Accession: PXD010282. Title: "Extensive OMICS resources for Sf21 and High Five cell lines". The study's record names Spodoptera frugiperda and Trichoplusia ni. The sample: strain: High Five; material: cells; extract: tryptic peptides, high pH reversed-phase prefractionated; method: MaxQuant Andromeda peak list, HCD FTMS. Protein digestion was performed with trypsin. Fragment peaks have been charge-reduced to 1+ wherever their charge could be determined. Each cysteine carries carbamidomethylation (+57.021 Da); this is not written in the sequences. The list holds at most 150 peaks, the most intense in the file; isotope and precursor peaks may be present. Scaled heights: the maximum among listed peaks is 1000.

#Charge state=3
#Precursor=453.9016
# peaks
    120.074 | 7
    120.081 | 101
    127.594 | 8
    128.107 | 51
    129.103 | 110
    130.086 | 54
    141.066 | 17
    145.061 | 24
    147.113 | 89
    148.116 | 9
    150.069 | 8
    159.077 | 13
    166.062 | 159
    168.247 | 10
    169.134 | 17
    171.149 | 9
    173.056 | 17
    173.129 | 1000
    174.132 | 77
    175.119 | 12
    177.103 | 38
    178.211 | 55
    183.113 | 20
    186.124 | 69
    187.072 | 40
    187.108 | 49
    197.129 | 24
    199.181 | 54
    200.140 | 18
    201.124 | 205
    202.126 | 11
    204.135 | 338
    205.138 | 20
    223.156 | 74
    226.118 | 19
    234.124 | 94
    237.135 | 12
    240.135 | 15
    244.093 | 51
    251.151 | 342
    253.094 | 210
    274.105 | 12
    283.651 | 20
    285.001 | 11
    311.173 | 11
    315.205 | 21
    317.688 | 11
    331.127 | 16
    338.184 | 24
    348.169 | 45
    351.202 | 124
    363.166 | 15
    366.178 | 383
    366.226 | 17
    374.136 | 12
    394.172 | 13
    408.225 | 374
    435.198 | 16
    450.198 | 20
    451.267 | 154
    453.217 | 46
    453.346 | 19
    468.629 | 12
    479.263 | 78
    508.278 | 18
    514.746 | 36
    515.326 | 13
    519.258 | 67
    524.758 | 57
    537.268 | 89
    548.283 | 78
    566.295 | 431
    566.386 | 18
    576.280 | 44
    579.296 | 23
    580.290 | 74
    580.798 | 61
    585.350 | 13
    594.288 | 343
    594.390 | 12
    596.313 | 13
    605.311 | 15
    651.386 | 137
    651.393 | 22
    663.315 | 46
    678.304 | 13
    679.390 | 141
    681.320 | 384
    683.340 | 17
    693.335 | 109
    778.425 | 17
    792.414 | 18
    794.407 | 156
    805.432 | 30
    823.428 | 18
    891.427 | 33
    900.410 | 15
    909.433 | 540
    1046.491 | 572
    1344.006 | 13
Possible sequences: {"SIIHDISGEGFGK": 0.99}
Chemical formula: C60H94N16O20
Monoisotopic mass: 1358.6830 Da
Precursor mass error: -0.0 ppm
Intensity explained: 80%
Cleavages seen: 11 of 12
Protein: RNA helicase (LOC113496474, A0A7E5VT89)
Residues: 332-344
Taxon: Trichoplusia ni
Precursor neutral mass: 1358.683 Da
Annotation:
| m/z | ion |
|---|---|
| 120.081 | imm F |
| 129.103 | y1-H2O |
| 130.086 | y1-NH3 |
| 145.061 | SG internal |
| 147.113 | y1 |
| 148.116 | y1 13C |
| 159.077 | GE-CO internal |
| 173.129 | a2 |
| 174.132 | a2 13C |
| 183.113 | b2-H2O |
| 186.124 | y2-H2O |
| 187.072 | GE internal |
| 187.108 | y2-NH3 |
| 201.124 | b2 |
| 202.126 | b2 13C |
| 204.135 | y2 |
| 205.138 | y2 13C |
| 223.156 | IH-CO internal |
| 244.093 | GEG internal |
| 251.151 | IH internal |
| 253.094 | HD internal |
| 274.105 | SGE internal |
| 283.651 | b5++ |
| 331.127 | SGEG internal |
| 351.202 | y3 |
| 366.178 | IHD internal |
| 408.225 | y4 |
| 451.267 | b4 |
| 479.263 | IIHD internal |
| 514.746 | y10-H2O++ |
| 519.258 | y5-H2O |
| 537.268 | y5 |
| 548.283 | b5-H2O |
| 566.295 | b5 |
| 576.280 | y6-H2O |
| 580.290 | y11++ |
| 594.288 | y6 |
| 663.315 | y7-H2O |
| 681.320 | y7 |
| 794.407 | y8 |
| 823.428 | b8 |
| 891.427 | y9-H2O |
| 909.433 | y9 |
| 1046.491 | y10 |